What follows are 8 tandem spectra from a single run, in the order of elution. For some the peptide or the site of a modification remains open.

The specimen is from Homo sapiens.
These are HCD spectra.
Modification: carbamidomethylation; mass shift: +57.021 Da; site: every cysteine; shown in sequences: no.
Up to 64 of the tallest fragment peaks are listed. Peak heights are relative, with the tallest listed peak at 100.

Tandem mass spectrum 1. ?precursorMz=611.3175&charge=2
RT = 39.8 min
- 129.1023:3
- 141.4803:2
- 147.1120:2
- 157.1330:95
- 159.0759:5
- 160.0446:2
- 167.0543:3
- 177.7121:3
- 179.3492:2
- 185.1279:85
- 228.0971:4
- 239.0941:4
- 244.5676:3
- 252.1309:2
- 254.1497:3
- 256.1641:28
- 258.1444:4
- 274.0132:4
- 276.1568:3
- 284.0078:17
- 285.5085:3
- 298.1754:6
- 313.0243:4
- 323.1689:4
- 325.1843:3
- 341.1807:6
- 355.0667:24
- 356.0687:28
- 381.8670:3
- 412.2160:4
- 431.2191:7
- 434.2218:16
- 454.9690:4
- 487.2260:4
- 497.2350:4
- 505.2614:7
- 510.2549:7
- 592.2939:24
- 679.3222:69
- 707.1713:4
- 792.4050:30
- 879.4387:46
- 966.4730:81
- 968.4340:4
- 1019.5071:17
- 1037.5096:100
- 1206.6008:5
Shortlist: {"ALASSLSSASAEK": "almost certain"}
PTMs: none
Precursor error: -3.6 ppm
Cleavages seen: 10 of 12
Measured neutral mass: 1220.620 Da
Interpreted peaks:
129.1023 y1-H2O
147.1120 y1
157.1330 a2
159.0759 internal-AS
185.1279 b2
256.1641 b3
258.1444 y2-H2O
276.1568 y2
325.1843 b4-H2O
412.2160 b5-H2O
431.2191 y9-H2O++
434.2218 y4
505.2614 y5
510.2549 y11-H2O++
592.2939 y6
679.3222 y7
792.4050 y8
879.4387 y9
966.4730 y10
1019.5071 y11-H2O
1037.5096 y11

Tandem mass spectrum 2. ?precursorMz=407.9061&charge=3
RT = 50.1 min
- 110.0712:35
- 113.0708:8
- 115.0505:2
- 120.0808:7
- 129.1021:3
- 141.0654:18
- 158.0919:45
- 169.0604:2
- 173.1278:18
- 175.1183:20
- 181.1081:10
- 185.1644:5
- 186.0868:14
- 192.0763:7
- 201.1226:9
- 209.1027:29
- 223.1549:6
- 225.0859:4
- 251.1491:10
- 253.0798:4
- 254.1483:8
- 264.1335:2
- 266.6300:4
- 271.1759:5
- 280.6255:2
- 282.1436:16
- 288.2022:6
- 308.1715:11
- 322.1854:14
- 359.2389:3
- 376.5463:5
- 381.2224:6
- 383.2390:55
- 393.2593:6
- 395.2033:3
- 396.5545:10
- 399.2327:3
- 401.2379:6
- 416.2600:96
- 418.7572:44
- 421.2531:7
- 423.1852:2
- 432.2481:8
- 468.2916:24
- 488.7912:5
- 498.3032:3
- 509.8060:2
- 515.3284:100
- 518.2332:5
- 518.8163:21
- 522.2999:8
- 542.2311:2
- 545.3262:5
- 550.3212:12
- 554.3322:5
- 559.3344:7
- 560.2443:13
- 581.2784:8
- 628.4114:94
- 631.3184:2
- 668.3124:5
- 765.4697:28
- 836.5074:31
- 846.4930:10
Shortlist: {"NATVAHLVGALR": "almost certain"}
PTMs: none
Precursor error: -2.0 ppm
Cleavages seen: 11 of 11
Measured neutral mass: 1220.696 Da
Interpreted peaks:
110.0712 immonium H
158.0919 a2
169.0604 b2-NH3
173.1278 internal-TV-CO
175.1183 y1
181.1081 internal-AH-CO
186.0868 b2
201.1226 internal-TV
209.1027 internal-AH
223.1549 internal-HL-CO
251.1491 internal-HL
271.1759 y2-NH3
288.2022 y2
308.1715 internal-VAH
322.1854 internal-AHL
359.2389 y3
383.2390 y7++
399.2327 y4-NH3
416.2600 y4
418.7572 y8++
421.2531 internal-VAHL
468.2916 y9++
498.3032 y5-NH3
509.8060 y10-H2O++
515.3284 y5
518.8163 y10++
545.3262 y11-H2O++
554.3322 y11++
628.4114 y6
765.4697 y7
836.5074 y8

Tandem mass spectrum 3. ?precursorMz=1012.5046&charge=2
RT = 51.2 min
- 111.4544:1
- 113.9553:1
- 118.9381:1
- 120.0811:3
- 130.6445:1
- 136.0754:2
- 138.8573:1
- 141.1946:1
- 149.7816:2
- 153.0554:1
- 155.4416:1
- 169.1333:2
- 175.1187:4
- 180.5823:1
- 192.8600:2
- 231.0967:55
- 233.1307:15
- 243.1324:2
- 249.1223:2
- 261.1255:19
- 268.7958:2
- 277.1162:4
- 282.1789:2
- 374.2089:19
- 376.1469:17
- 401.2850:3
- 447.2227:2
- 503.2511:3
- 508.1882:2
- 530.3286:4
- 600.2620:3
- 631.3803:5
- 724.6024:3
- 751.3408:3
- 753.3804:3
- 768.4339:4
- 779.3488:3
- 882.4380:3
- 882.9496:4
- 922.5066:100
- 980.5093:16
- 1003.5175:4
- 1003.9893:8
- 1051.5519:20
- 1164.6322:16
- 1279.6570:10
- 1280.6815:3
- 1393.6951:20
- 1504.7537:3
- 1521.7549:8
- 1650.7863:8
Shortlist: {"M(+15.99)LLEQNDLEPGHTELLR": "almost certain"}
PTMs: oxidation on M1
Precursor error: -4.8 ppm
Cleavages seen: 13 of 16
Measured neutral mass: 2022.995 Da
Interpreted peaks:
175.1187 y1
231.0967 internal-TE
233.1307 a2
243.1324 internal-LE
261.1255 b2
374.2089 b3
401.2850 y3
503.2511 b4
530.3286 y4
631.3803 y5
768.4339 y6
882.4380 y15++
922.5066 y8
980.5093 parent-CH4SO++
1003.9893 parent-NH3++
1051.5519 y9
1164.6322 y10
1279.6570 y11
1393.6951 y12
1521.7549 y13
1650.7863 y14

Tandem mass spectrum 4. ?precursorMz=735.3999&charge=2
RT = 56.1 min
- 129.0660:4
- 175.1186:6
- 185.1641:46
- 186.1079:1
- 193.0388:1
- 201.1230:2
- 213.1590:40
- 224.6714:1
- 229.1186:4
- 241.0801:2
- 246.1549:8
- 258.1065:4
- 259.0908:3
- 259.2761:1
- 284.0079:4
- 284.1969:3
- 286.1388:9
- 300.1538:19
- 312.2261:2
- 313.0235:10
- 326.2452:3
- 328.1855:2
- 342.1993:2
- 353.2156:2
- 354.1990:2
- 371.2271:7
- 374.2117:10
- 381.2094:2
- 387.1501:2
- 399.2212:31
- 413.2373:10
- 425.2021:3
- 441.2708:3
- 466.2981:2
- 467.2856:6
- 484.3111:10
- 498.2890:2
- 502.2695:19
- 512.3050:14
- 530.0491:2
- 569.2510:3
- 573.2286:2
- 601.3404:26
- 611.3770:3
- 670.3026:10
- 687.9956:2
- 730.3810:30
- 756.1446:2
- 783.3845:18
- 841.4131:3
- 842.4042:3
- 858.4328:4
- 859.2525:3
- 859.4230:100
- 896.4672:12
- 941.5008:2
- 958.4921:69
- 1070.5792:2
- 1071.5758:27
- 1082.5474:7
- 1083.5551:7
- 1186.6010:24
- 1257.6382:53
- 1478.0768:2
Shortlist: {"LVADLVQ(+0.98)EVQQAR": "almost certain"}
PTMs: deamidation on Q7
Precursor error: -2.3 ppm
Cleavages seen: 11 of 12
Measured neutral mass: 1468.785 Da
Interpreted peaks:
175.1186 y1
185.1641 a2
201.1230 internal-DL-CO
213.1590 b2
229.1186 internal-DL
241.0801 internal-Q(+0.98)E-H2O
246.1549 y2
259.0908 internal-Q(+0.98)E
284.1969 b3
286.1388 internal-VAD
300.1538 internal-ADL
328.1855 internal-DLV
342.1993 internal-LVQ(+0.98)
371.2271 a4
374.2117 y3
381.2094 b4-H2O
399.2212 b4
484.3111 a5
502.2695 y4
512.3050 b5
601.3404 y5
611.3770 b6
730.3810 y6
841.4131 y7-H2O
842.4042 y7-NH3
859.4230 y7
958.4921 y8
1071.5758 y9
1186.6010 y10
1257.6382 y11

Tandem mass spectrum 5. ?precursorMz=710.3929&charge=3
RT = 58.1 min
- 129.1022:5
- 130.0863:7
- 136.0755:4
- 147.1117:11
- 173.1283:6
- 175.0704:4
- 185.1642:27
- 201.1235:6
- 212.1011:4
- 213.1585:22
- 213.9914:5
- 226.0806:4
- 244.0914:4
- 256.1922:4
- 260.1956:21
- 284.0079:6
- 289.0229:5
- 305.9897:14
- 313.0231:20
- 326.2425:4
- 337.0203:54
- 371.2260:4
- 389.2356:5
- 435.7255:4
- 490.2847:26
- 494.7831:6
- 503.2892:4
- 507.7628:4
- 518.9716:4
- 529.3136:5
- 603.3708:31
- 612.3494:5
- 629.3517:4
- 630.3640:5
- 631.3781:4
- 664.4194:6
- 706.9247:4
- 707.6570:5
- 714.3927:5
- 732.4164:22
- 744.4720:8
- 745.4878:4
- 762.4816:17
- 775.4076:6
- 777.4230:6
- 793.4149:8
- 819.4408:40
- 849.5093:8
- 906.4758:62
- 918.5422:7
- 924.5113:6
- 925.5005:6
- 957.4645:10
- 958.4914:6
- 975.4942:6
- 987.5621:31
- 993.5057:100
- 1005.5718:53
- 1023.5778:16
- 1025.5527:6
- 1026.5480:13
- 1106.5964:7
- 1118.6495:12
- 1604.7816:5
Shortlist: {"LVLLHSVSSSLSSSELTELK": "almost certain"}
PTMs: none
Precursor error: -2.7 ppm
Cleavages seen: 14 of 19
Measured neutral mass: 2128.157 Da
Interpreted peaks:
129.1022 y1-H2O
130.0863 y1-NH3
147.1117 y1
173.1283 internal-SL-CO
175.0704 internal-SS
185.1642 a2
201.1235 internal-SL
213.1585 b2
260.1956 y2
326.2425 b3
371.2260 y3-H2O
389.2356 y3
490.2847 y4
503.2892 b10-H2O++
603.3708 y5
612.3494 b12++
714.3927 y6-H2O
732.4164 y6
744.4720 b7-H2O
762.4816 b7
819.4408 y7
849.5093 b8
906.4758 y8
918.5422 b9-H2O
975.4942 y9-H2O
993.5057 y9
1005.5718 b10-H2O
1023.5778 b10
1106.5964 y10
1118.6495 b11-H2O

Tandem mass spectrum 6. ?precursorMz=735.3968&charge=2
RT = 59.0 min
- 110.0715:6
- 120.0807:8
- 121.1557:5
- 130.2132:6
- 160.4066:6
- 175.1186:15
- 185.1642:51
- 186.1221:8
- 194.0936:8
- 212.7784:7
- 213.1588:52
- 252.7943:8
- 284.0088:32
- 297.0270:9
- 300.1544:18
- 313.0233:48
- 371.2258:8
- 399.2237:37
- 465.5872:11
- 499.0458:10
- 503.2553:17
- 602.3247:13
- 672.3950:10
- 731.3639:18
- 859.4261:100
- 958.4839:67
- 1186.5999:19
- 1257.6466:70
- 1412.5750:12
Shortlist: {"LVADLVQEVQ(+0.98)QAR": "about even", "LVADLVQEVQQ(+0.98)AR": "about even"}
The doubt is over which residue is modified.
Measured neutral mass: 1468.779 Da
Interpreted peaks, taking the likeliest candidate:
175.1186 y1
185.1642 a2
213.1588 b2
300.1544 internal-ADL
371.2258 a4
399.2237 b4
503.2553 y4
602.3247 y5
731.3639 y6
859.4261 y7
958.4839 y8
1186.5999 y10
1257.6466 y11

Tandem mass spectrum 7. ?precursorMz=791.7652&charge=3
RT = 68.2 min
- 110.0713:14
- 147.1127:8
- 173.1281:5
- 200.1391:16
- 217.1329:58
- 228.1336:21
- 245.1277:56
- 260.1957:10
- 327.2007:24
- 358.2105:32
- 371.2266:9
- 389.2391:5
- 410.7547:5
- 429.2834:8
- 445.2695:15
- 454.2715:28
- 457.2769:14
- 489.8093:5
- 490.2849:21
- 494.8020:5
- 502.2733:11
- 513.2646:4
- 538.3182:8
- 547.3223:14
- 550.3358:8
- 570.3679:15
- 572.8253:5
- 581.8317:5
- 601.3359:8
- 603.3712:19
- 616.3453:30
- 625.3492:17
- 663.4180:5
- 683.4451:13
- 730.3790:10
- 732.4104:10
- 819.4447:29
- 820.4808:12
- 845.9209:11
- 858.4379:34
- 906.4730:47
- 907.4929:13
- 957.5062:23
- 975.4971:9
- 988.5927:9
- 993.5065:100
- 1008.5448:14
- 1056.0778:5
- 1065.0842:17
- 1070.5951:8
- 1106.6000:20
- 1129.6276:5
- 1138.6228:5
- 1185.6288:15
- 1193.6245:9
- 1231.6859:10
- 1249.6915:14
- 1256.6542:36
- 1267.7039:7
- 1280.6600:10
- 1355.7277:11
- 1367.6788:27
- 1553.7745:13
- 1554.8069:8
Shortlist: {"PFLVLLHSVSSSLSSSELTELK": "almost certain"}
PTMs: none
Precursor error: -4.3 ppm
Cleavages seen: 21 of 21
Measured neutral mass: 2372.274 Da
Interpreted peaks:
110.0713 immonium H
147.1127 y1
217.1329 a2
245.1277 b2
260.1957 y2
358.2105 b3
371.2266 y3-H2O
389.2391 y3
410.7547 b7++
429.2834 a4
445.2695 b8-H2O++
454.2715 b8++
457.2769 b4
490.2849 y4
494.8020 b9-H2O++
538.3182 b10-H2O++
547.3223 b10++
570.3679 b5
581.8317 b11-H2O++
603.3712 y5
625.3492 b12-H2O++
683.4451 b6
732.4104 y6
819.4447 y7
845.9209 y16++
906.4730 y8
975.4971 y9-H2O
988.5927 b9-H2O
993.5065 y9
1008.5448 y19++
1056.0778 y20-H2O++
1065.0842 y20++
1106.6000 y10
1129.6276 y21-H2O++
1138.6228 y21++
1193.6245 y11
1249.6915 b12-H2O
1267.7039 b12
1280.6600 y12
1367.6788 y13
1553.7745 y15

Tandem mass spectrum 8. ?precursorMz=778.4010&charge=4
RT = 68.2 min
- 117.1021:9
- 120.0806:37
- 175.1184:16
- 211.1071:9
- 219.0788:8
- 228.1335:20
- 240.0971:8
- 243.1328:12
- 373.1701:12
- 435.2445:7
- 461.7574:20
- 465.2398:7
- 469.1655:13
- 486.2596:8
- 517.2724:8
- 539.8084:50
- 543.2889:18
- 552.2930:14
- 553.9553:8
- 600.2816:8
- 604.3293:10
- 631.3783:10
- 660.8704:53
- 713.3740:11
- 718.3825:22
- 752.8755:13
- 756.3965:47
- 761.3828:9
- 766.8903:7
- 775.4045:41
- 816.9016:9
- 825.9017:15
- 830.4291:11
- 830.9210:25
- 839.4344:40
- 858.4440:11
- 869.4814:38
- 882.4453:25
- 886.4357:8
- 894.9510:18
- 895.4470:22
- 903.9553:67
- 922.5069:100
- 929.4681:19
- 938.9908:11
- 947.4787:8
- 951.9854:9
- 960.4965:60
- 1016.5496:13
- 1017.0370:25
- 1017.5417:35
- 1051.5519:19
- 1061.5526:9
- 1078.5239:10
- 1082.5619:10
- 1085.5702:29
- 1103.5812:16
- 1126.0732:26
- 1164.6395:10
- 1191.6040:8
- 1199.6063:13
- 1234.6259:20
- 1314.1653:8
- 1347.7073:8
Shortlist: {"RVQSGLDLFSMLLEQNDLEPGHTELLR": "almost certain"}
PTMs: none
Precursor error: -3.8 ppm
Cleavages seen: 14 of 26
Measured neutral mass: 3109.575 Da
Interpreted peaks:
120.0806 b2-NH3++
175.1184 y1
219.0788 internal-SM
228.1335 internal-VQ
243.1328 internal-LE
373.1701 internal-SGLD
435.2445 b8++
461.7574 y8++
465.2398 y12+++
517.2724 y9-H2O++
543.2889 b10-H2O++
552.2930 b10++
631.3783 y5
752.8755 y13-NH3++
756.3965 b7
761.3828 y13++
816.9016 y14-H2O++
825.9017 y14++
869.4814 b8
882.4453 y15++
922.5069 y8
938.9908 y16++
1016.5496 b9
1051.5519 y9
1085.5702 b10-H2O
1103.5812 b10
1164.6395 y10
1234.6259 b11
1347.7073 b12